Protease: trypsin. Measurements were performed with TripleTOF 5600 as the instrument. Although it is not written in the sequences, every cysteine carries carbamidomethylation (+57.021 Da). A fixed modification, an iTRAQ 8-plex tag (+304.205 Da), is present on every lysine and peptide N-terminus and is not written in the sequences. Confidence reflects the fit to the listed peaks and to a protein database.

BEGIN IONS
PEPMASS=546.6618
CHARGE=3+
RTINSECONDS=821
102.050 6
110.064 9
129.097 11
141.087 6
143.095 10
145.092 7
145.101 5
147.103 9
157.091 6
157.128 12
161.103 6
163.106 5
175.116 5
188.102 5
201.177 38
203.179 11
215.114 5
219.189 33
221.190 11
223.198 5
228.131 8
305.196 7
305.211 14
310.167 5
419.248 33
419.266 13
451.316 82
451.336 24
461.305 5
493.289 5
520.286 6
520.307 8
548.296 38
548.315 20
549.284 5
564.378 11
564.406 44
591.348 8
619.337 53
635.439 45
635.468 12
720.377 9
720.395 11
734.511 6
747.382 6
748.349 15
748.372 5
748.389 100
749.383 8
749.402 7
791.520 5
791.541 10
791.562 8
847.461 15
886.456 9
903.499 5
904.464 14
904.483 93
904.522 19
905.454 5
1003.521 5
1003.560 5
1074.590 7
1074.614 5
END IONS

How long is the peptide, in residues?
Peptide length = 10 residues.

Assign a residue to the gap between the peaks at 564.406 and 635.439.
The gap comes to 71.033. The residue that fits is alanine (A), residue mass 71.037.

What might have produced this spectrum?
NEAEVGVALK (prob. 99%)

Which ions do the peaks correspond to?
whole tag	305.21
b1	419.25
y1	451.32
a2	520.31
b2	548.30
y2	564.41
a3	591.35
b3	619.34
y3	635.44
a4	720.38
y4	734.51
b4	748.37
y5	791.52
b5	847.46
b6-H2O	886.46
b6	904.46
b7	1003.52
b8	1074.59